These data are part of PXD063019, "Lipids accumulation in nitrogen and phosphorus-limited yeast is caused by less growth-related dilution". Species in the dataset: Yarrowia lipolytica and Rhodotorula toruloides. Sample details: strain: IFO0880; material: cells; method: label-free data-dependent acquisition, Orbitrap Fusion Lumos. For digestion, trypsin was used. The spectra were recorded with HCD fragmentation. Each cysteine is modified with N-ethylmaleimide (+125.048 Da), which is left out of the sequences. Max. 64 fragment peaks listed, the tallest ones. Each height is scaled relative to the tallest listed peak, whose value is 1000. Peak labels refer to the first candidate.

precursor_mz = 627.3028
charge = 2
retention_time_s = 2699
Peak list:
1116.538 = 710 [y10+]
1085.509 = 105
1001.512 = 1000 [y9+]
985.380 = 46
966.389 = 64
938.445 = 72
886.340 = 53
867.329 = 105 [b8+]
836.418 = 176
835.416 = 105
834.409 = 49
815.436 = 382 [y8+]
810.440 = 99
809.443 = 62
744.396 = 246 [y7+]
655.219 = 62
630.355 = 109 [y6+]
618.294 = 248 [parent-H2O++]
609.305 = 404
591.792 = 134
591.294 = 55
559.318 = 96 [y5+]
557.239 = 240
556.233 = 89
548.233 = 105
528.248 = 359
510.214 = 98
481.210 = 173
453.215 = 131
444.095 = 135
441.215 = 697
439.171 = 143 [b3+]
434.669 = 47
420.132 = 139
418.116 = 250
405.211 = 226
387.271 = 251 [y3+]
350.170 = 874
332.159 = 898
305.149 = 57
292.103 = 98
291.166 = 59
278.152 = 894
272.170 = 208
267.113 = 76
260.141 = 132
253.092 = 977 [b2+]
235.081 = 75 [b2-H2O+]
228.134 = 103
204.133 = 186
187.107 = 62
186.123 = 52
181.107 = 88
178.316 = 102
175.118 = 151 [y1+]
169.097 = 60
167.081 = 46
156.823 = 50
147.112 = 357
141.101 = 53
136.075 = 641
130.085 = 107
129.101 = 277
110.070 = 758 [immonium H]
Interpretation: HDWANAGDVLR - near certain, 99%
Modifications: none | Elemental formula: C54H80N18O17 | Monoisotopic mass: 1252.5949 Da | Precursor mass error: -3.1 ppm | Backbone bonds with an ion: 8 of 10 | Measured neutral mass: 1252.591 Da